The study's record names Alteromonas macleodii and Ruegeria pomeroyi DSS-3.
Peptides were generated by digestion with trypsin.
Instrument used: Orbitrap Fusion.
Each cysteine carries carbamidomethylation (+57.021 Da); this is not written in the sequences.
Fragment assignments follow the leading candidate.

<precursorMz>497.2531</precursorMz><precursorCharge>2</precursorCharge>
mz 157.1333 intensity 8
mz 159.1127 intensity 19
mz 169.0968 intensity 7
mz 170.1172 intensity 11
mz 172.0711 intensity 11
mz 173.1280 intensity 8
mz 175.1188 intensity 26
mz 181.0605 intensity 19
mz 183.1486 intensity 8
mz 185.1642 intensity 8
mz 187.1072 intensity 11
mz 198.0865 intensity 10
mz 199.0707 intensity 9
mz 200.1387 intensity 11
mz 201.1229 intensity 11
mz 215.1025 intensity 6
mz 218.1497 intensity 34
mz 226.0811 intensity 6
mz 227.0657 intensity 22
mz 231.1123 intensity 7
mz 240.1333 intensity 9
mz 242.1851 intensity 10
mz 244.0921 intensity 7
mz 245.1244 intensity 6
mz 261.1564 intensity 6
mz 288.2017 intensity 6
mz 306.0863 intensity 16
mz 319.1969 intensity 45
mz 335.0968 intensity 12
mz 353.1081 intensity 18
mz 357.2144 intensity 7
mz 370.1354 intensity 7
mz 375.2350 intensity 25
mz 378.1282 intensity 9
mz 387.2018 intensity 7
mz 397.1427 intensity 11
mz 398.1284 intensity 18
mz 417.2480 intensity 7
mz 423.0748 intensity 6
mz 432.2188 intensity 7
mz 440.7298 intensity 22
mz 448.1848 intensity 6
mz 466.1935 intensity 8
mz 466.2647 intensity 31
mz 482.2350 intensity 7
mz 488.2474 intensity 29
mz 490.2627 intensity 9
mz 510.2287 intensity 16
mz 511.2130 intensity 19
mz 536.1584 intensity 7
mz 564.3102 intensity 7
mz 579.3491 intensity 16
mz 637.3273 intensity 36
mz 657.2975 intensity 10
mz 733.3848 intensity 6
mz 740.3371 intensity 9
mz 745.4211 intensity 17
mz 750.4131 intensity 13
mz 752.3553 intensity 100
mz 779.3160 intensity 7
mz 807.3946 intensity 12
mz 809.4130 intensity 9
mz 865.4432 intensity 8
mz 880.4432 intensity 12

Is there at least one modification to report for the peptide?
No, there is none to report.

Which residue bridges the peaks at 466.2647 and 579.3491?
The residue mass of leucine or isoleucine (L/I) is 113.0841, which matches the gap of 113.0844.

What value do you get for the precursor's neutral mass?
Applying (m/z − 1.00728) × 2 yields 992.492 Da.

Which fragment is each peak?
mz,ion
200.14,y2-18
201.12,y2-17
218.15,y2
226.08,b2-18
227.07,b2-17
244.09,b2
319.20,y3
397.14,b4-18
398.13,b4-17
466.26,y4
488.25,p-18^2
510.23,b5-18
511.21,b5-17
579.35,y5
657.30,b6-18
733.38,y7-17
750.41,y7
865.44,y8

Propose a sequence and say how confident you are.
QDGNLFTAK
Conf.: near certain

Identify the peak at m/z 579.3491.
What appears at m/z 579.3491 is y5, namely the last 5 residues (LFTAK), charge 1+.